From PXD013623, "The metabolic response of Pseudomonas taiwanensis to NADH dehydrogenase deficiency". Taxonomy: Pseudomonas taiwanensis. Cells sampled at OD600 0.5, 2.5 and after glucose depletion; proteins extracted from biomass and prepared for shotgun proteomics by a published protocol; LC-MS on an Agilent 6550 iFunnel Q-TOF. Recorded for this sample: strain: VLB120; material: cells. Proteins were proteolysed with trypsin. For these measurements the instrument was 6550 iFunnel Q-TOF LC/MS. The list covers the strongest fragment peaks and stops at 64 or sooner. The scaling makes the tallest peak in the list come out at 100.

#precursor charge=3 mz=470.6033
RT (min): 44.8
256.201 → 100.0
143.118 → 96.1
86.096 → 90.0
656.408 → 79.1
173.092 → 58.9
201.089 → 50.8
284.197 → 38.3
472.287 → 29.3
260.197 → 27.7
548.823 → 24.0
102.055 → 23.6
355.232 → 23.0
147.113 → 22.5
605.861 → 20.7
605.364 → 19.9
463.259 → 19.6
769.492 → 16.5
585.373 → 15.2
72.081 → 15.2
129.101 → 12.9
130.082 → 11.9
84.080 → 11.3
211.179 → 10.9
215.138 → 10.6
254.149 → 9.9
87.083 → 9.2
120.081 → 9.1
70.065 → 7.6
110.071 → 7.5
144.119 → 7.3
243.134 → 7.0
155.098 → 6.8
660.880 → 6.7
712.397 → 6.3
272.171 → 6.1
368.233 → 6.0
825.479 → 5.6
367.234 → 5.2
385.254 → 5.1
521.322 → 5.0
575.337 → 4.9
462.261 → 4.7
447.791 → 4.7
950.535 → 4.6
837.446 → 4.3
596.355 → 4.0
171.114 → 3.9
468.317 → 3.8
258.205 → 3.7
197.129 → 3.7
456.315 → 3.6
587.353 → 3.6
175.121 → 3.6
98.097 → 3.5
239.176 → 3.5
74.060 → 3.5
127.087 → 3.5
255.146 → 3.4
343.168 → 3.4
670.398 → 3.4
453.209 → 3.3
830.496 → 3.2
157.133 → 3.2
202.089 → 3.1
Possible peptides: {"AEIGTIIHLSDLK": "near certain, 99%"}
PTMs: none
Chemical formula: C63H108N16O20
Precursor error: -3.2 ppm
Bond coverage: 8 of 12
Protein: Large ribosomal subunit protein bL25 (rplY, A0A7L9GH53)
Protein positions: 150-162
Matched peaks:
| m/z | ion |
|---|---|
| 86.096 | imm(L/I) |
| 173.092 | a(2) |
| 201.089 | b(2) |
| 260.197 | y(2) |
| 548.823 | y(10)^2 |
| 102.055 | imm(E) |
| 147.113 | y(1) |
| 605.861 | y(11)^2 13C |
| 605.364 | y(11)^2 |
| 129.101 | y(1)-H2O |
| 84.080 | imm(K-NH3) |
| 110.071 | imm(H) |
| 660.880 | y(12)-H2O^2 |
| 712.397 | y(6) |
| 825.479 | y(7) |
| 575.337 | y(5) |
| 462.261 | y(4) |
| 596.355 | y(11)-H2O^2 |
| 74.060 | y(1)^2 |
| 453.209 | int(HLSD) |